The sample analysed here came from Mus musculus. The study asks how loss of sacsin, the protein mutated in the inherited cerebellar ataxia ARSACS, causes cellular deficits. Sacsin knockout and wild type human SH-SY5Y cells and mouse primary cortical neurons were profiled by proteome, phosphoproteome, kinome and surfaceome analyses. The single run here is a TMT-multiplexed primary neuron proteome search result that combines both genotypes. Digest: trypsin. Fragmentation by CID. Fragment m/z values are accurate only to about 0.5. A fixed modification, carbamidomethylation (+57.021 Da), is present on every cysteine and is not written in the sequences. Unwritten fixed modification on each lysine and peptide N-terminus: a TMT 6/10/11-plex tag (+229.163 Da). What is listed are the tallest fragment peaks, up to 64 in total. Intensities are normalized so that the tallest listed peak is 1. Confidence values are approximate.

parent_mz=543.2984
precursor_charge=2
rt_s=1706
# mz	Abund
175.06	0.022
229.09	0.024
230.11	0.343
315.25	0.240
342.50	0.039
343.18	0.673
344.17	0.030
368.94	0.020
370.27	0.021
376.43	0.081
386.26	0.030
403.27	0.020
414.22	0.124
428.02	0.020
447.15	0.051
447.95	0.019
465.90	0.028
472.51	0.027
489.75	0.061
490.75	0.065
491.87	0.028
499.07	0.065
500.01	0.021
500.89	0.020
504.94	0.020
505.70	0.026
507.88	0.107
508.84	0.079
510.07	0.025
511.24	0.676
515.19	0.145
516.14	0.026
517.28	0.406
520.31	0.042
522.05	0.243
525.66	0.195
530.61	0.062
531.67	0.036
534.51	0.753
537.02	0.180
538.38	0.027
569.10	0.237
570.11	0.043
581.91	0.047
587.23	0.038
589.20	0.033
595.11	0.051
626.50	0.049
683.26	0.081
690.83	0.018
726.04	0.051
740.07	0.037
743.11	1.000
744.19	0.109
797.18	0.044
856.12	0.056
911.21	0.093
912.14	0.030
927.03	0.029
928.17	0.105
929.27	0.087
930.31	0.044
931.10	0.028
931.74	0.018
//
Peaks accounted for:
mz,ion
175.06,y1+ +R
517.28,y5+
743.11,y7+ +PE
343.18,b1+ +L
569.10,b3+ +PE
683.26,b4+ +N
797.18,b6+ +GG
911.21,b7+ +N
315.25,a1+
534.51,parent-H2O++
570.11,b3+ isotope
744.19,y7+ isotope
912.14,b7+ isotope
Putative IDs:
1. LPENGGNR 0.99
Error: -0.5 ppm; Explained intensity: 50%; Backbone bonds with an ion: 5 of 7; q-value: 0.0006; Protein match: Receptor-type tyrosine-protein phosphatase-like N (Ptprn, Q60673); Protein positions: 296-303; Species: Mus musculus; Observed mass: 1084.582 Da; Order not fixed by the main ion series: P2-E3